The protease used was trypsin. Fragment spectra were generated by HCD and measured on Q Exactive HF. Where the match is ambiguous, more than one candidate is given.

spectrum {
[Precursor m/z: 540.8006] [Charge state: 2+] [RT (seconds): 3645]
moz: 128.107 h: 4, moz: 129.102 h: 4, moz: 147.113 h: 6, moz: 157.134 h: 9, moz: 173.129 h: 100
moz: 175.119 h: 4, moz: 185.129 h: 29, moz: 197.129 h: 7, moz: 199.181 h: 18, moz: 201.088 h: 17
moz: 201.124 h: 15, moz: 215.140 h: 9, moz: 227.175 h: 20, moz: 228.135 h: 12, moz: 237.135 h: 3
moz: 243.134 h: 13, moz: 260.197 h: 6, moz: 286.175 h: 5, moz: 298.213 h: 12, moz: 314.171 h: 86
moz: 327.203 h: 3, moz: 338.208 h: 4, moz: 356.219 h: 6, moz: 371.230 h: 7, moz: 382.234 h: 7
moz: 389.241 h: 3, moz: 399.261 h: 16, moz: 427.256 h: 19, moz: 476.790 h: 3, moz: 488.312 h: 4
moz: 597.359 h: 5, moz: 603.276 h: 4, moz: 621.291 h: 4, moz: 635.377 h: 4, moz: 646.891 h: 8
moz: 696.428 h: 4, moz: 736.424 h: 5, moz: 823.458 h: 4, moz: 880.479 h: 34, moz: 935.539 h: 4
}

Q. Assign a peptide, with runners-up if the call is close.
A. SLGSTFVEIK [99%]

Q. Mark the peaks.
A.
- 129.102: y1-H2O+
- 147.113: y1+
- 173.129: a2+
- 201.124: b2+
- 260.197: y2+
- 371.230: y3-H2O+
- 389.241: y3+
- 488.312: y4+
- 635.377: y5+
- 736.424: y6+
- 823.458: y7+
- 880.479: y8+

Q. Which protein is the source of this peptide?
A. Large ribosomal subunit protein bL9 (rplI, Q181R0), residues 123 to 132.

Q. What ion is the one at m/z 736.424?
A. What appears at m/z 736.424 is y6+, namely the last 6 residues (TFVEIK), charge 1+.

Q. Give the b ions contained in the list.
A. b2.

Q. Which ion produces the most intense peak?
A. The peak at m/z 173.129 comes from a2+, that is, the first 2 residues (SL), charge 1+, minus CO.